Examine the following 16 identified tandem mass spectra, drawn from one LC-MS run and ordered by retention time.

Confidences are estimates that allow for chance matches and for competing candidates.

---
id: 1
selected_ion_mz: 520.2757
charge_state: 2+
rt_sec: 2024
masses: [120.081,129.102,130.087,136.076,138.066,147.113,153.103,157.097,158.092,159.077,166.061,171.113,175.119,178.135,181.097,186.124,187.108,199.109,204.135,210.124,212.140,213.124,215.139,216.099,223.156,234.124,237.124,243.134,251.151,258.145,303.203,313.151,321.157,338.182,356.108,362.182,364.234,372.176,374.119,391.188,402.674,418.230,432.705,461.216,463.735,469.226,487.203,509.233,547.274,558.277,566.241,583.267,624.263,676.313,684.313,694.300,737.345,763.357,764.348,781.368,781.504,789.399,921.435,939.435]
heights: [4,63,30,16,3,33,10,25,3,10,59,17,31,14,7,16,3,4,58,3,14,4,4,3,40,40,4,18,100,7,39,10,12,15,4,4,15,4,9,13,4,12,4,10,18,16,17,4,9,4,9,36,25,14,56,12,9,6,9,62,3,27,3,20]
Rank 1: IHLEEDVGK
ID confidence: very high
Runners-up: none
Assigned peaks:
ion	m/z
y(1)-H2O	129.102
y(1)-NH3	130.087
y(1)	147.113
y(2)-H2O	186.124
y(2)-NH3	187.108
y(2)	204.135
a(2)	223.156
b(2)	251.151
y(3)	303.203
internal EED-H2O	356.108
b(3)	364.234
internal LEE	372.176
internal EED	374.119
y(4)	418.230
y(8)++	463.735
internal LEED	487.203
internal HLEE	509.233
y(5)	547.274
y(6)	676.313
b(6)	737.345
y(7)	789.399
Looks chimeric with: VGTPTNMYR/2 at m/z 519.76, with b(2) 157.097, y(1) 175.119, b(3) 258.145, y(2) 338.182, y(3) 469.226, y(4) 583.267, y(5) 684.313, y(6) 781.368, y(8) 939.435

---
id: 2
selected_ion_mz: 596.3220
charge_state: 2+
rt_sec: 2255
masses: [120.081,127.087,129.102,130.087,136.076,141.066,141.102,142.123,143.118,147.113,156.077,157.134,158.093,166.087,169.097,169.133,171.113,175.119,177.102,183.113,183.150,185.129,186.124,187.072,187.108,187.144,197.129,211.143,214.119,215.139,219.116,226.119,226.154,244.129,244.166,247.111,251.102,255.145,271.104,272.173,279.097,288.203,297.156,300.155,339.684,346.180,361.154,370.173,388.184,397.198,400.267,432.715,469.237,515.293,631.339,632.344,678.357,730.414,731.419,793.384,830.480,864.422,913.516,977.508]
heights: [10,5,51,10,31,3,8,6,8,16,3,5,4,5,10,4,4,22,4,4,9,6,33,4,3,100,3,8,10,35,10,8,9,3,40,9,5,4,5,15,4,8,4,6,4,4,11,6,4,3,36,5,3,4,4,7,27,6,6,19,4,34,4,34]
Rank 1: TIIADYDKPR
ID confidence: very high
Runners-up: none
Assigned peaks:
ion	m/z
immonium Y	136.076
internal IA-CO	157.134
y(1)-NH3	158.093
y(1)	175.119
internal IA	185.129
internal AD	187.072
a(2)	187.144
b(2)-H2O	197.129
b(2)	215.139
internal KP	226.154
internal DK	244.129
internal DY-CO	251.102
y(2)-NH3	255.145
y(2)	272.173
internal DY	279.097
internal IAD	300.155
y(5)++	339.684
y(6)++	397.198
y(3)	400.267
y(7)++	432.715
y(4)	515.293
y(5)	678.357
y(6)	793.384
y(7)	864.422
y(8)	977.508

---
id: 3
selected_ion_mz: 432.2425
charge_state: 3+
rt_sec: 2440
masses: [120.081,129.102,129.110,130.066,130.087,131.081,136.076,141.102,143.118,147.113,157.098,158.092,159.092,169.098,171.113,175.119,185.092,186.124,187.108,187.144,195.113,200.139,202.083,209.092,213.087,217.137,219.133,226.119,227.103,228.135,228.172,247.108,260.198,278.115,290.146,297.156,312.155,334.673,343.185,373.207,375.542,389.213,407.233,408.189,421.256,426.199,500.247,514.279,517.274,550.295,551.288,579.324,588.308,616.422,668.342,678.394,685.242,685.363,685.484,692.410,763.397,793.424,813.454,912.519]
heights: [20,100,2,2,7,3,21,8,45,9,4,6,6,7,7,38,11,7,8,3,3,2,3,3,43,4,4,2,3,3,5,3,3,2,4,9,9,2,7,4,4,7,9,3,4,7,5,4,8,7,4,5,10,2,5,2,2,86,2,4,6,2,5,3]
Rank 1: GLPDVKPAQVDR
ID confidence: very high
Runners-up: none
Assigned peaks:
ion	m/z
internal PA-CO	141.102
a(2)	143.118
y(1)-NH3	158.092
internal PA	169.098
b(2)	171.113
y(1)	175.119
internal PD-CO	185.092
y(3)++	195.113
internal QV-CO	200.139
internal PD	213.087
internal QV	228.135
internal VK	228.172
y(2)	290.146
internal PAQ	297.156
internal PDV	312.155
y(6)-NH3++	334.673
y(6)++	343.185
y(10)+++	375.542
y(3)	389.213
y(7)++	407.233
y(4)-NH3	500.247
y(9)++	514.279
y(4)	517.274
y(5)	588.308
y(6)-NH3	668.342
y(6)	685.363
y(7)	813.454
y(8)	912.519

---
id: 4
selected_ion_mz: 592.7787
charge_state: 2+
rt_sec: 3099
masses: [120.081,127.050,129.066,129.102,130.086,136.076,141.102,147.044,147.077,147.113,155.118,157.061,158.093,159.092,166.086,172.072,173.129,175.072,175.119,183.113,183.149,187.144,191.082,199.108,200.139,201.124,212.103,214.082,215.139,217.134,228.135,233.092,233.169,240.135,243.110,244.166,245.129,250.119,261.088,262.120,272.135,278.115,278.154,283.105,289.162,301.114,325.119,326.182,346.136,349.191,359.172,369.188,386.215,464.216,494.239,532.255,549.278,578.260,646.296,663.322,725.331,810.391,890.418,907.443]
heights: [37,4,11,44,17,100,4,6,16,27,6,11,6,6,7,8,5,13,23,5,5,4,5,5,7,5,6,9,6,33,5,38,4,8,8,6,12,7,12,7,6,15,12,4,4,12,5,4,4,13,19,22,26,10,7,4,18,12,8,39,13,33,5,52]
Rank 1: YNPFNYPNR
ID confidence: very high
Runners-up: none
Assigned peaks:
ion	m/z
immonium F	120.081
immonium Y	136.076
y(1)-NH3	158.093
y(1)	175.119
internal NP	212.103
internal PF-CO	217.134
internal PF	245.129
a(2)	250.119
b(2)-NH3	261.088
internal FN	262.120
y(2)-NH3	272.135
b(2)	278.115
y(2)	289.162
internal NPF	359.172
y(3)-NH3	369.188
y(3)	386.215
y(4)-NH3	532.255
y(4)	549.278
y(5)-NH3	646.296
y(5)	663.322
y(6)	810.391
y(7)-NH3	890.418
y(7)	907.443

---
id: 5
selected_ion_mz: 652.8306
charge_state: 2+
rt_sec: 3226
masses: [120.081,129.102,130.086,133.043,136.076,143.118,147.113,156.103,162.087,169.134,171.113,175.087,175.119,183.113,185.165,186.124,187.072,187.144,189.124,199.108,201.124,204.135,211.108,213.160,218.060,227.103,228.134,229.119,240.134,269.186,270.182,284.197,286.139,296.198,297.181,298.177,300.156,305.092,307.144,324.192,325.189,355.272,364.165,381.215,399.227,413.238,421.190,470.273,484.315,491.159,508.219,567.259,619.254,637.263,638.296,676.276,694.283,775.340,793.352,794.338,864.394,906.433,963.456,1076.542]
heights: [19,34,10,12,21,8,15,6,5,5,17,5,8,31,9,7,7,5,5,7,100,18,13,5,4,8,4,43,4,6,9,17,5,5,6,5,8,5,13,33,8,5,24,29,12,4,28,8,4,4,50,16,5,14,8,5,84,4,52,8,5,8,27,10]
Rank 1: EVLGLVGESGC[Carbamidomethyl]GK
ID confidence: very high
Runners-up: none
Assigned peaks:
ion	m/z
y(1)-H2O	129.102
y(1)-NH3	130.086
immonium C(cam)	133.043
internal LG-CO	143.118
y(1)	147.113
internal LG	171.113
internal VL-CO	185.165
y(2)-H2O	186.124
internal GE	187.072
a(2)	201.124
y(2)	204.135
b(2)-H2O	211.108
internal VL	213.160
internal GC[Carbamidomethyl]	218.060
b(2)	229.119
internal VLG	270.182
internal LGL	284.197
internal VGE	286.139
internal SGC[Carbamidomethyl]	305.092
b(3)-H2O	324.192
y(3)	364.165
b(4)-H2O	381.215
b(4)	399.227
y(4)	421.190
y(5)	508.219
y(6)-H2O	619.254
y(6)	637.263
y(7)-H2O	676.276
y(7)	694.283
y(8)-H2O	775.340
y(8)	793.352
y(9)	906.433
y(10)	963.456
y(11)	1076.542

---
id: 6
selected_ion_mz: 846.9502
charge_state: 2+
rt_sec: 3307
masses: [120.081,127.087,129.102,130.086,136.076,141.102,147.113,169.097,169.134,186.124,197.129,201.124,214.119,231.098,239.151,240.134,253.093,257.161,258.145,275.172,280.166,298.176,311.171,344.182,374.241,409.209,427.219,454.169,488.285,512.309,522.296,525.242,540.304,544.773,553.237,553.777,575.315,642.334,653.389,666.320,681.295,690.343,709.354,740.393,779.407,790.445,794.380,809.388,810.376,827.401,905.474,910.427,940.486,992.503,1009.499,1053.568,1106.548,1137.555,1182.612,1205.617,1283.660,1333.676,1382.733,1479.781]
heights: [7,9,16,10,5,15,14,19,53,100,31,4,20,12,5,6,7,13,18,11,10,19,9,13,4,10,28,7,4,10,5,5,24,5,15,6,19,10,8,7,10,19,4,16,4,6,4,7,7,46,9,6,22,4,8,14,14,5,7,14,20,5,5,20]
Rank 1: NVPVTELIHDSNVQK
ID confidence: very high
Runners-up: none
Assigned peaks:
ion	m/z
y(1)-H2O	129.102
y(1)-NH3	130.086
y(1)	147.113
internal VP-CO	169.134
a(2)	186.124
internal VP	197.129
internal VT	201.124
b(2)	214.119
internal TE	231.098
internal HD	253.093
y(2)-H2O	257.161
y(2)-NH3	258.145
y(2)	275.172
internal PVT-H2O	280.166
internal PVT	298.176
b(3)	311.171
internal TEL	344.182
y(3)	374.241
internal PVTE	427.219
internal HDSN	454.169
y(4)	488.285
internal PVTEL	540.304
y(5)	575.315
y(11)++	642.334
internal PVTELI	653.389
y(6)	690.343
y(13)++	740.393
y(7)-H2O	809.388
y(7)-NH3	810.376
y(7)	827.401
y(8)	940.486
y(9)	1053.568
y(10)	1182.612
b(11)	1205.617
y(11)	1283.660
y(12)	1382.733
y(13)	1479.781

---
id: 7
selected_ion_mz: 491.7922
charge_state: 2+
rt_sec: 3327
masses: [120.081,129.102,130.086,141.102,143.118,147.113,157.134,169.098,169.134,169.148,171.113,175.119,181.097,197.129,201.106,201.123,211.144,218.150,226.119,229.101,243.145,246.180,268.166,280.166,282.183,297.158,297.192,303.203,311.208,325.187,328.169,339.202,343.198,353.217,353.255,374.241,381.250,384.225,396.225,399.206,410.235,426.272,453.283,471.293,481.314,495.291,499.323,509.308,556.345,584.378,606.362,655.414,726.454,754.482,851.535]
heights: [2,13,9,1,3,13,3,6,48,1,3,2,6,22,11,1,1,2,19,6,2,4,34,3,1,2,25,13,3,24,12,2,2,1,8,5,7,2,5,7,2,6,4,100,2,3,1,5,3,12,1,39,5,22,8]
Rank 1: MPVAIPAGVK
ID confidence: very high
Runners-up: none
Assigned peaks:
ion	m/z
y(1)-H2O	129.102
y(1)-NH3	130.086
internal PA-CO	141.102
internal VA-CO	143.118
y(1)	147.113
internal PA	169.098
internal PV-CO	169.134
internal VA	171.113
internal PV	197.129
a(2)	201.106
internal IP	211.144
internal PAG	226.119
b(2)	229.101
y(2)	246.180
internal PVA	268.166
internal AIP	282.183
y(3)	303.203
internal PAGV	325.187
b(3)	328.169
internal IPAG	339.202
internal AIPA	353.217
y(4)	374.241
internal PVAI	381.250
b(4)	399.206
y(9)++	426.272
y(5)	471.293
y(6)	584.378
y(7)	655.414
y(8)	754.482
y(9)	851.535

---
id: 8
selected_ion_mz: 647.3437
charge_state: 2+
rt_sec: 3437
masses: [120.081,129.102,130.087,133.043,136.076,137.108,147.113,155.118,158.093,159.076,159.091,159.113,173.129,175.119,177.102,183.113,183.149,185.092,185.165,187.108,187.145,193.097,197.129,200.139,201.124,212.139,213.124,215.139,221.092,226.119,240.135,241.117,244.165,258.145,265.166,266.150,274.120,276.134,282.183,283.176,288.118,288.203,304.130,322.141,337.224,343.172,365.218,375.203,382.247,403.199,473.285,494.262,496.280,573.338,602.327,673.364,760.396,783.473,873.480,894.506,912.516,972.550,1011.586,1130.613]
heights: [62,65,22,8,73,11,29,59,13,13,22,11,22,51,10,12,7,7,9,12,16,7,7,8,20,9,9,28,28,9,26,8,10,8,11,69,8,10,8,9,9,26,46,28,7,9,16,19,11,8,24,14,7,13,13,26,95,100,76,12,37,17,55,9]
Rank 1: YGTVLSAELNAR
ID confidence: very high
Runners-up: none
Assigned peaks:
ion	m/z
immonium Y	136.076
y(1)-NH3	158.093
y(1)	175.119
a(2)	193.097
b(2)	221.092
internal GTV-H2O	240.135
internal GTV	258.145
internal SAE	288.118
b(3)-H2O	304.130
b(3)	322.141
y(3)-NH3	343.172
b(4)-H2O	403.199
y(4)	473.285
y(5)	602.327
y(6)	673.364
y(7)	760.396
y(8)	873.480
y(9)	972.550
y(11)	1130.613

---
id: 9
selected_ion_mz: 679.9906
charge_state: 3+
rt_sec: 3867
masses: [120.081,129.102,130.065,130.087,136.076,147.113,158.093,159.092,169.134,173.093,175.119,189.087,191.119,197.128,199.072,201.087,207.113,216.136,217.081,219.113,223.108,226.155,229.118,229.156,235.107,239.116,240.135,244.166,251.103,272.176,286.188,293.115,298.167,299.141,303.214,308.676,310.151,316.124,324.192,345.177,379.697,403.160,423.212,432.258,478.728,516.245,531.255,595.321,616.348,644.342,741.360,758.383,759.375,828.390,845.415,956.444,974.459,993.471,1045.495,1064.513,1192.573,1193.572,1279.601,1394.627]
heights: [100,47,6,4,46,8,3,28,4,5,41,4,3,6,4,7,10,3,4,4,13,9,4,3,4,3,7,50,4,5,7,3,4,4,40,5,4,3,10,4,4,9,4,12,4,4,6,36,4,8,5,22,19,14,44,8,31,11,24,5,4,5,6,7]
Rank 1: KSEWLDSFAESYYEKR
ID confidence: very high
Runners-up: none
Assigned peaks:
ion	m/z
immonium F	120.081
immonium Y	136.076
y(1)-NH3	158.093
immonium W	159.092
b(3)++	173.093
y(1)	175.119
internal SE-CO	189.087
internal FA-CO	191.119
internal SE-H2O	199.072
internal AE	201.087
internal SF-CO	207.113
b(2)	216.136
internal SE	217.081
internal FA	219.113
internal SY-CO	223.108
internal LD	229.118
internal SF	235.107
internal SY	251.103
y(2)-NH3	286.188
internal YE	293.115
y(4)++	298.167
y(2)	303.214
b(3)	345.177
y(5)++	379.697
internal SEW	403.160
y(6)++	423.212
y(3)	432.258
y(7)-H2O++	478.728
internal SEWL	516.245
b(4)	531.255
y(4)	595.321
a(5)	616.348
b(5)	644.342
b(6)-H2O	741.360
y(5)	758.383
b(6)	759.375
b(7)-H2O	828.390
y(6)	845.415
y(7)-H2O	956.444
y(7)	974.459
b(8)	993.471
y(8)	1045.495
b(9)	1064.513
y(9)	1192.573
y(9) isotope	1193.572
y(10)	1279.601
y(11)	1394.627

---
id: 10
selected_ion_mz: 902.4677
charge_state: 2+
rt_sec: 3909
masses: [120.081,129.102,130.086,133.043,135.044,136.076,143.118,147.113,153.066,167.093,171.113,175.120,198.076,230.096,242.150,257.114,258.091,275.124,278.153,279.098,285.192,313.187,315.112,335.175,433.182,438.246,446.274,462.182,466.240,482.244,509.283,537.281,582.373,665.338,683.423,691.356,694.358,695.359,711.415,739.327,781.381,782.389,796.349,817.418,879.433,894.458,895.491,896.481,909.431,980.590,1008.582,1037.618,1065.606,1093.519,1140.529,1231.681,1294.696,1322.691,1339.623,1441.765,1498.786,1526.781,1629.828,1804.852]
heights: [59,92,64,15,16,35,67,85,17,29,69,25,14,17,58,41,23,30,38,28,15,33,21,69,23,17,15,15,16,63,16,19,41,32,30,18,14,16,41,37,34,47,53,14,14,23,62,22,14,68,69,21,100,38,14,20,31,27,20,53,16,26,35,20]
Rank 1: AVAALREPSLGPC[Carbamidomethyl]FGMK
ID confidence: very high
Runners-up: none
Assigned peaks:
ion	m/z
immonium F	120.081
y(1)-H2O	129.102
y(1)-NH3	130.086
immonium C(cam)	133.043
a(2)	143.118
y(1)	147.113
b(2)	171.113
internal PC[Carbamidomethyl]-CO	230.096
b(3)	242.150
internal PC[Carbamidomethyl]	258.091
y(2)	278.153
a(4)	285.192
b(4)	313.187
internal GPC[Carbamidomethyl]	315.112
y(3)	335.175
internal GPC[Carbamidomethyl]F	462.182
y(4)	482.244
b(6)	582.373
a(7)	683.423
b(7)	711.415
y(6)	739.327
y(7)	796.349
y(15)++	817.418
y(8)	909.431
a(10)	980.590
b(10)	1008.582
a(11)	1037.618
b(11)	1065.606
y(10)	1093.519
a(13)	1294.696
b(13)	1322.691
a(15)	1498.786
b(15)	1526.781

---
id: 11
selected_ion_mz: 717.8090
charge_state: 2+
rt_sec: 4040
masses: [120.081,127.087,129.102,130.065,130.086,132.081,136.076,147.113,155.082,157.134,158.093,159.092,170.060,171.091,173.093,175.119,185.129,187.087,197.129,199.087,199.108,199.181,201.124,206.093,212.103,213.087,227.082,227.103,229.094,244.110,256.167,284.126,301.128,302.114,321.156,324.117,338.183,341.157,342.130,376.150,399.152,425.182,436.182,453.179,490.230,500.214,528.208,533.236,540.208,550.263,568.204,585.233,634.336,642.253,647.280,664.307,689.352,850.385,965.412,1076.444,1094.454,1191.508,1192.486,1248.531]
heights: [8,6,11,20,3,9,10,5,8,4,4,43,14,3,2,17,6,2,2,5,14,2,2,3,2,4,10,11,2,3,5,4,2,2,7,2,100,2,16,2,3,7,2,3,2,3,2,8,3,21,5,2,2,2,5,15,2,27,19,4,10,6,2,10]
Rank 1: WGPEDWNPDYR
ID confidence: very high
Runners-up: none
Assigned peaks:
ion	m/z
internal GP-CO	127.087
immonium Y	136.076
internal GP	155.082
y(1)-NH3	158.093
immonium W	159.092
y(1)	175.119
internal PE-CO	199.108
internal NP	212.103
internal PD	213.087
internal PE	227.103
b(2)	244.110
internal GPE	284.126
internal WN	301.128
internal DW	302.114
y(2)-NH3	321.156
internal PED-H2O	324.117
y(2)	338.183
b(3)	341.157
internal PED	342.130
internal PDY	376.150
internal GPED	399.152
y(3)-NH3	436.182
internal PEDW	528.208
y(4)-NH3	533.236
y(4)	550.263
b(5)	585.233
internal PEDWN	642.253
y(5)-NH3	647.280
y(5)	664.307
y(6)	850.385
y(7)	965.412
y(8)-H2O	1076.444
y(8)	1094.454
y(9)	1191.508
y(10)	1248.531

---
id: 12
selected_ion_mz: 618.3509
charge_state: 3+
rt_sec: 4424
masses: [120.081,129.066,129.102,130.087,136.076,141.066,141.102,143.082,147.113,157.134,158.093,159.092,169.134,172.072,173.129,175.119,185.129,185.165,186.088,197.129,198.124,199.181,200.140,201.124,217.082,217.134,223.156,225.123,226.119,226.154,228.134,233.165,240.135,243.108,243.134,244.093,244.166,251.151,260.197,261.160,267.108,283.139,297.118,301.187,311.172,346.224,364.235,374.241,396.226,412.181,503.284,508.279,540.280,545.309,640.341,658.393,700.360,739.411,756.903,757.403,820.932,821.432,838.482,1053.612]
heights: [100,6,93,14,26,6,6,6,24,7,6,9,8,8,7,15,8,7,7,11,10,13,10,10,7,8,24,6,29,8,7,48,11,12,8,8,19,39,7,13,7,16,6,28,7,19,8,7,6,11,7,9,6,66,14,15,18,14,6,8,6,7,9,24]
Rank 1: LFPQGEKPANILPFGPK
ID confidence: high
Runners-up: none
Assigned peaks:
ion	m/z
immonium F	120.081
y(1)-H2O	129.102
y(1)-NH3	130.087
y(1)	147.113
y(2)-H2O	226.154
a(2)	233.165
y(2)	244.166
b(2)	261.160
internal PQG	283.139
y(3)	301.187
internal PANI	396.226
internal PQGE	412.181
internal PQGEK	540.280
y(5)	545.309
y(6)	658.393
y(14)-H2O++	739.411
y(10)	1053.612

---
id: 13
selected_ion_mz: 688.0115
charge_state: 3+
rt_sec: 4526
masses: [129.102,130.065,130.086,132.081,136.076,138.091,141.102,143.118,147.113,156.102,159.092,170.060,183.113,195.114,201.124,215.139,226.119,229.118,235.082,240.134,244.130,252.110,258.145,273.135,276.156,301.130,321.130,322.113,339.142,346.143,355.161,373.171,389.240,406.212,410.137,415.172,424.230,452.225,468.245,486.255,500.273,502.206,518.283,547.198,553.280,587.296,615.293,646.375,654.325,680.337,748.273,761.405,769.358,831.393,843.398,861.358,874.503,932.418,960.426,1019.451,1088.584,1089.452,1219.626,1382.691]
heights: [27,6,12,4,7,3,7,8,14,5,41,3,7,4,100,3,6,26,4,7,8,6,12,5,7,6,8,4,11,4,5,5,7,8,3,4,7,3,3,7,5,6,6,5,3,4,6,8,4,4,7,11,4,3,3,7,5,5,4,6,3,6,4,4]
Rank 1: DLLSNHYMDVIDKEIEK
ID confidence: very high
Runners-up: none
Assigned peaks:
ion	m/z
y(1)-H2O	129.102
y(1)-NH3	130.086
immonium Y	136.076
y(1)	147.113
a(2)	201.124
b(2)	229.118
internal DK	244.130
internal NH	252.110
y(2)-H2O	258.145
internal HY-CO	273.135
y(2)	276.156
internal HY	301.130
internal SNH-H2O	321.130
internal SNH	339.142
internal MDV	346.143
internal DKE-H2O	355.161
internal DKE	373.171
y(3)	389.240
internal YMD	410.137
internal NHY	415.172
internal LSNH	452.225
internal IDKE	486.255
y(4)-H2O	500.273
internal SNHY	502.206
y(4)	518.283
internal HYMD	547.198
y(5)	646.375
b(6)	680.337
y(6)	761.405
b(7)	843.398
y(9)	1088.584
y(10)	1219.626
y(11)	1382.691

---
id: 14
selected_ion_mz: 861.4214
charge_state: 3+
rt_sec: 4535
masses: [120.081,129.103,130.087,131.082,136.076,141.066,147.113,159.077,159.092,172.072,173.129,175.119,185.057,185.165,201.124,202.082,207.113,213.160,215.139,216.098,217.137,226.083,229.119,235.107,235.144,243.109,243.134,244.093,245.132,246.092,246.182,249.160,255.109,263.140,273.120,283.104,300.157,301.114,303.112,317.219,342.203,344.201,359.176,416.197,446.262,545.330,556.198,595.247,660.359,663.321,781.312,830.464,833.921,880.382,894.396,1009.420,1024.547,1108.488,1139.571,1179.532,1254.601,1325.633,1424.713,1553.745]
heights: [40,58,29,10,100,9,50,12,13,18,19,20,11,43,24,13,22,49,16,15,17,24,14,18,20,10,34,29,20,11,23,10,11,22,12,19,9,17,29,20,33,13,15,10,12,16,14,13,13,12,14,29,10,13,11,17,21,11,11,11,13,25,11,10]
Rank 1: ASNEGNMIVIEVADDGHGIDVEAVK
ID confidence: very high
Runners-up: none
Assigned peaks:
ion	m/z
y(1)-H2O	129.103
y(1)-NH3	130.087
a(2)	131.082
b(2)-H2O	141.066
y(1)	147.113
b(2)	159.077
y(2)	246.182
b(3)-H2O	255.109
b(3)	273.120
internal NEG-H2O	283.104
internal EVA	300.157
internal NEG	301.114
internal GNM	303.112
y(3)	317.219
internal VIE	342.203
internal MIV	344.201
internal NMI	359.176
internal GNMI	416.197
y(4)	446.262
y(5)	545.330
b(6)-NH3	556.198
y(6)	660.359
y(13)++	663.321
y(8)	830.464
y(16)++	833.921
y(10)	1024.547
y(11)	1139.571
y(12)	1254.601
y(13)	1325.633
y(14)	1424.713
y(15)	1553.745

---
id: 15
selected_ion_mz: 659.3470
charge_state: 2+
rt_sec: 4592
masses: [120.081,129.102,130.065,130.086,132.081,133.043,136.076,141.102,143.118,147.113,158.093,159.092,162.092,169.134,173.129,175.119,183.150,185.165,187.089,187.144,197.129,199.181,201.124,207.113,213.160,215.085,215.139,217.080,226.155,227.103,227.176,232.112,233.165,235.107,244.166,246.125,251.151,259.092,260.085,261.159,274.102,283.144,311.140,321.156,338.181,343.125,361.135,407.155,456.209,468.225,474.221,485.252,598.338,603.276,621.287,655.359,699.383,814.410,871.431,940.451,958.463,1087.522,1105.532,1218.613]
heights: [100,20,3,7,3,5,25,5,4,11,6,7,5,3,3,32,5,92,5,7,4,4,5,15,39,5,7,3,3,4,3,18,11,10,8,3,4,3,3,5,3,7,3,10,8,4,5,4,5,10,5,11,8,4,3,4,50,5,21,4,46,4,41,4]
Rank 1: VLFSGDTLFYR
ID confidence: very high
Runners-up: none
Assigned peaks:
ion	m/z
immonium F	120.081
immonium Y	136.076
y(1)-NH3	158.093
y(1)	175.119
a(2)	185.165
internal TL-CO	187.144
internal TL-H2O	197.129
internal FS-CO	207.113
b(2)	213.160
internal TL	215.139
internal DT	217.080
internal LF-CO	233.165
internal FS	235.107
internal LF	261.159
internal GDT	274.102
internal FY-CO	283.144
internal FY	311.140
y(2)-NH3	321.156
y(2)	338.181
internal SGDT	361.135
internal FSGD	407.155
y(3)-NH3	468.225
y(3)	485.252
y(4)	598.338
y(5)	699.383
y(6)	814.410
y(7)	871.431
y(8)-H2O	940.451
y(8)	958.463
y(9)-H2O	1087.522
y(9)	1105.532
y(10)	1218.613

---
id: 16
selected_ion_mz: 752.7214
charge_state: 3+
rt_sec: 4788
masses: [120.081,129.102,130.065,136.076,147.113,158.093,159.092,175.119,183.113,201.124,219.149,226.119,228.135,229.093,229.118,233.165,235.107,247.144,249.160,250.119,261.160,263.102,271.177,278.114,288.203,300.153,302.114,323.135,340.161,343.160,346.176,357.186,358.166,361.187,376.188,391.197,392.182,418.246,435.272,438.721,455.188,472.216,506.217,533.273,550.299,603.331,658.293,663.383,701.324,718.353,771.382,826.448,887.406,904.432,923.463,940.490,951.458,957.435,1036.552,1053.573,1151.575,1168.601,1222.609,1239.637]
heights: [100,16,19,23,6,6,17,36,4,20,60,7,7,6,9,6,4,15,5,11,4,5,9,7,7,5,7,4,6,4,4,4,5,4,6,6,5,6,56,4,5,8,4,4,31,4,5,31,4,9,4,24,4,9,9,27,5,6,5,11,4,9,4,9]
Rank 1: FVNNKDWLADLNYIDFLR
ID confidence: very high
Runners-up: none
Assigned peaks:
ion	m/z
immonium F	120.081
immonium Y	136.076
y(1)-NH3	158.093
immonium W	159.092
y(1)	175.119
internal DL-CO	201.124
a(2)	219.149
internal LN	228.135
internal NN	229.093
internal DL	229.118
internal FL-CO	233.165
internal DF-CO	235.107
b(2)	247.144
internal NY-CO	250.119
internal FL	261.160
internal DF	263.102
y(2)-NH3	271.177
internal NY	278.114
y(2)	288.203
internal LAD	300.153
internal DW	302.114
internal DLN	343.160
internal NNK	357.186
b(3)	361.187
internal IDF	376.188
internal LNY	391.197
internal YID	392.182
y(3)-NH3	418.246
y(3)	435.272
internal NNKD	472.216
y(4)-NH3	533.273
y(4)	550.299
b(5)	603.331
y(5)	663.383
b(6)-NH3	701.324
b(6)	718.353
y(6)	826.448
b(7)-NH3	887.406
b(7)	904.432
y(7)-NH3	923.463
y(7)	940.490
y(8)-NH3	1036.552
y(8)	1053.573
y(9)-NH3	1151.575
y(9)	1168.601
y(10)-NH3	1222.609
y(10)	1239.637

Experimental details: Sample: Treponema denticola ATCC 35405. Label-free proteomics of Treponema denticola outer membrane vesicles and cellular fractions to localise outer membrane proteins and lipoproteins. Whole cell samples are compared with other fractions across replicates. Sample details: strain: ATCC 35405. Digestion: trypsin. Fragment spectra were generated by HCD and measured on Q Exactive.